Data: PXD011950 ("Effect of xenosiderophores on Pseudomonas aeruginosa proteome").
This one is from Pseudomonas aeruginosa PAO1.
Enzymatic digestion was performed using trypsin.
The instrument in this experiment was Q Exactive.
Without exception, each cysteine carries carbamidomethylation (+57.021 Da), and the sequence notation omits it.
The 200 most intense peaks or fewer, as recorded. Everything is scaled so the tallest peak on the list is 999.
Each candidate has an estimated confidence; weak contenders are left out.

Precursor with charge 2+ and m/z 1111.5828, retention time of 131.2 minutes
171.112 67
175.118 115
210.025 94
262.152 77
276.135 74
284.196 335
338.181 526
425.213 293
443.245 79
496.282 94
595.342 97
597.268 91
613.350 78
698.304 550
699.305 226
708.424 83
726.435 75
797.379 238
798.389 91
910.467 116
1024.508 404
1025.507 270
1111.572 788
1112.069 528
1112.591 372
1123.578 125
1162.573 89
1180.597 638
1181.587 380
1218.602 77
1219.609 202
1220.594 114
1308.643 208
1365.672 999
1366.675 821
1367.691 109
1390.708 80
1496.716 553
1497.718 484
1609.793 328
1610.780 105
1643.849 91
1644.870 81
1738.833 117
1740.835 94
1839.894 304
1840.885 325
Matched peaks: 171.112 (b(2)+), 175.118 (y(1)+), 262.152 (y(2)+), 284.196 (b(3)+), 425.213 (y(3)+), 595.342 (b(6)-H2O+), 597.268 (y(5)+), 613.350 (b(6)+), 698.304 (y(6)+), 699.305 (y(6)+ isotope), 708.424 (b(7)-H2O+), 726.435 (b(7)+), 797.379 (y(7)+), 798.389 (y(7)+ isotope), 910.467 (y(8)+), 1024.508 (y(9)+), 1025.507 (y(9)+ isotope), 1111.572 (precursor++), 1112.069 (precursor++ isotope), 1123.578 (y(10)+), 1162.573 (y(11)-H2O+), 1180.597 (y(11)+), 1308.643 (y(12)+), 1365.672 (y(13)+), 1366.675 (y(13)+ isotope), 1496.716 (y(14)+), 1497.718 (y(14)+ isotope), 1609.793 (y(15)+), 1738.833 (y(16)+), 1839.894 (y(17)+), 1840.885 (y(17)+ isotope)
Peptide call: GLLVTELMGQGVNLVTGDYSR (secure)
Elemental formula: C96H160N26O32S; Monoisotopic mass: 2221.1413 Da; Error: +4.4 ppm; Bonds covered: 18 of 20; Protein: PmbA protein (pmbA, Q9HVU9); Stretches of unproven order: G1-L2, G17-D18